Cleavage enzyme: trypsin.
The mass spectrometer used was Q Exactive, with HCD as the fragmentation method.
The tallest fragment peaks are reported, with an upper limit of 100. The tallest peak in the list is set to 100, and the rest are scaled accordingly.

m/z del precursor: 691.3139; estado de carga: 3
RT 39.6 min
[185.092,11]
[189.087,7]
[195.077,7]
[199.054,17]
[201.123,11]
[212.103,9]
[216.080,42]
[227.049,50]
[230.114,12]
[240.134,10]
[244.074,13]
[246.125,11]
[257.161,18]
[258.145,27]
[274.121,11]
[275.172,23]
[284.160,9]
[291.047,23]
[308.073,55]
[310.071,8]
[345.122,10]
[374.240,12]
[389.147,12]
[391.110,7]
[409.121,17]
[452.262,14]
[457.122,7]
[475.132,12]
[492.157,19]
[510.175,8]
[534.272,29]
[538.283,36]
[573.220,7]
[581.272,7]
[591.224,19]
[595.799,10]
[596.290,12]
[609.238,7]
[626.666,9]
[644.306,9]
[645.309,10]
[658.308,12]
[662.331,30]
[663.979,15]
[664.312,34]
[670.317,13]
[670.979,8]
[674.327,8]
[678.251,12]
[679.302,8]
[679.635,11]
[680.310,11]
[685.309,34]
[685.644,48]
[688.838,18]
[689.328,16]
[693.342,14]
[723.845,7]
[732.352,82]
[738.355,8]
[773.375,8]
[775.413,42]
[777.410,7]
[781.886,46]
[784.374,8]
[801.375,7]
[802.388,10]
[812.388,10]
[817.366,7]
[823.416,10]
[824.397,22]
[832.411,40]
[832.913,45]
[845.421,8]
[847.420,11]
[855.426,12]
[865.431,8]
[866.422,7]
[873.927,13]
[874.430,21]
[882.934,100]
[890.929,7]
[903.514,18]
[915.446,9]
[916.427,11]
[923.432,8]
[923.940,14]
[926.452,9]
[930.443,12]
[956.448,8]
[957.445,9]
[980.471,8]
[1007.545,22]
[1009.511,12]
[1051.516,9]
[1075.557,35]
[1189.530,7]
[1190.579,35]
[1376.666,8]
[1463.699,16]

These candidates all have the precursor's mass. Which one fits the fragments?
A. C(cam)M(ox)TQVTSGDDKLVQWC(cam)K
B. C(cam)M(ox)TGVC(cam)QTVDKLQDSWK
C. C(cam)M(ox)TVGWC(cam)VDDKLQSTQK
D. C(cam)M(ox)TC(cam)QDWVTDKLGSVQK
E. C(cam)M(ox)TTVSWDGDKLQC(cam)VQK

Answer: E

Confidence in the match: very high, 99%
Peak labels:
201.123 → internal TV
244.074 → b2-64
246.125 → internal SW-28
257.161 → y2-18
258.145 → y2-17
274.121 → internal SW
275.172 → y2
308.073 → b2
345.122 → b3-64
374.240 → y3
389.147 → internal SWD
391.110 → b3-18
409.121 → b3
452.262 → y7^2
492.157 → b4-18
510.175 → b4
534.272 → y4
538.283 → y9^2
591.224 → b5-18
595.799 → y10^2
609.238 → b5
645.309 → y5-17
662.331 → y5
685.309 → p-18^3
685.644 → p-17^3
688.838 → y11^2
723.845 → y12-17^2
732.352 → y12^2
773.375 → y13-17^2
775.413 → y6
781.886 → y13^2
832.411 → y14^2
832.913 → y14^2 isotope
873.927 → y15-18^2
874.430 → y15-18^2 isotope
882.934 → y15^2
903.514 → y7
956.448 → y16^2
1075.557 → y9
1190.579 → y10
1376.666 → y11
1463.699 → y12